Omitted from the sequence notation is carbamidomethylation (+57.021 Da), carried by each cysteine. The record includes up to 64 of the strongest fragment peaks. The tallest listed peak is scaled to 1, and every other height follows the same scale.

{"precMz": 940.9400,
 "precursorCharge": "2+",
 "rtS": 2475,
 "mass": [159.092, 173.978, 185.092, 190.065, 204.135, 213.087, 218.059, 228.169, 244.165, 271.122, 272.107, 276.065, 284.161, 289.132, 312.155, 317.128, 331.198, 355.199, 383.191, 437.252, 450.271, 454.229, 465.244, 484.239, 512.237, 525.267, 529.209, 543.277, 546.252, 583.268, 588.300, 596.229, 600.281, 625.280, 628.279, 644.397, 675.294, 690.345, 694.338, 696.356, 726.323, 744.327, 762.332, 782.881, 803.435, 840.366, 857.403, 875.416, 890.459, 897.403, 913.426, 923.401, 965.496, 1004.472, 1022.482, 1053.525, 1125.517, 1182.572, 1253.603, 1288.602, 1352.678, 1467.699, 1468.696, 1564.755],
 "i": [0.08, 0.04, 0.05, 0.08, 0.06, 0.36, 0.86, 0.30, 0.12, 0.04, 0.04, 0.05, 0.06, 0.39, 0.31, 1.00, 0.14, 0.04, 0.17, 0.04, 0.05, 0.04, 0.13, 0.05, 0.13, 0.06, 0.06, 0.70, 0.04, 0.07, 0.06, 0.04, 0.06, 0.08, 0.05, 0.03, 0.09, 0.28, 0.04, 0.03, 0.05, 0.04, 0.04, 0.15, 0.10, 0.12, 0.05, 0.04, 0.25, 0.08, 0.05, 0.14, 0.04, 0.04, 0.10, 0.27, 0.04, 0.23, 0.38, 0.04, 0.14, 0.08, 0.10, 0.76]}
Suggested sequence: CGVPDVAEYSLFPDSPK
How sure: 0.99
Modifications: only the fixed ones | Chemical formula: C84H125N19O28S | Taxon: Equus caballus
Fragment ions: 244.165 = y2, 331.198 = y3, 543.277 = y5, 690.345 = y6, 803.435 = y7, 890.459 = y8, 1053.525 = y9, 1182.572 = y10, 1253.603 = y11, 1352.678 = y12, 1467.699 = y13, 1564.755 = y14, 782.881 = y14(2+), 218.059 = b2, 317.128 = b3, 529.209 = b5, 628.279 = b6, 525.267 = y5-18, 583.268 = y10-17(2+), 190.065 = a2, 289.132 = a3, 600.281 = a6, 185.092 = internal SP, 213.087 = internal PD, 312.155 = internal VPD, 383.191 = internal PDVA, 512.237 = internal PDVAE, 675.294 = internal PDVAEY, 1468.696 = y13 isotope

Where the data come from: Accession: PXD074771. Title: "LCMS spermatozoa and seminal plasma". Sample organism: Equus caballus. Sample conditions: material: seminal plasma. Proteolytic enzyme: trypsin. Which instrument and fragmentation? Q Exactive HF and HCD.